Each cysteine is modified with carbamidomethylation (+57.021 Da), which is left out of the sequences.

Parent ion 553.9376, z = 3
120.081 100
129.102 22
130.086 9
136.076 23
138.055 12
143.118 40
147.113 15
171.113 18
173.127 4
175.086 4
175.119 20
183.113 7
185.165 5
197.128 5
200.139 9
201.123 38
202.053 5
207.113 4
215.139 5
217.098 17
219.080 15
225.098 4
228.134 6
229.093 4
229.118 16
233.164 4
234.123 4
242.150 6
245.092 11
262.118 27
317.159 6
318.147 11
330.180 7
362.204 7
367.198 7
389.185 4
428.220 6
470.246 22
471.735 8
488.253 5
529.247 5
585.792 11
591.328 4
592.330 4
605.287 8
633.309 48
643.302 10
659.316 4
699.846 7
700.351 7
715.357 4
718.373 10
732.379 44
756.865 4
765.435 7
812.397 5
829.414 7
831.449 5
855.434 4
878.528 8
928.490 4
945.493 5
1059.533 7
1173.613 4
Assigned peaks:
120.081  immonium F
129.102  y1-H2O
130.086  y1-NH3
147.113  y1
234.123  a2
245.092  b2-NH3
262.118  b2
362.204  y3
428.220  y7^2
471.735  y8^2
529.247  y9^2
585.792  y10^2
605.287  y5
643.302  y11^2
699.846  y12^2
700.351  y12^2 M+1
718.373  y6
756.865  y13^2
855.434  y7
Leading candidate: FNIDLDSHLNESQK - high, 99%
Modified residues: none | Precursor error: +0.6 ppm | Matched intensity: 36% | Cleavages seen: 11 of 13 | Protein match: GST N-terminal domain-containing protein (TRIADDRAFT_28706, B3S446) | Precursor neutral mass: 1658.791 Da
Probably mixed in: AVAM[Oxidation]VLNNVVYGTHR (3+), giving b2 171.113, y1 175.119, b3 242.150, b4 389.185, y4 470.246, b5 488.253, y5 633.309, y6 732.379, y7 831.449, b9 928.490, y8 945.493, y9 1059.533

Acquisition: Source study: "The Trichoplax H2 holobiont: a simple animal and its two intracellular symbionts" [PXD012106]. The sample comes from Trichoplax sp. H2. Experimental condition: material: whole animals. Enzyme: trypsin. Instrument: Q Exactive; fragmentation: HCD.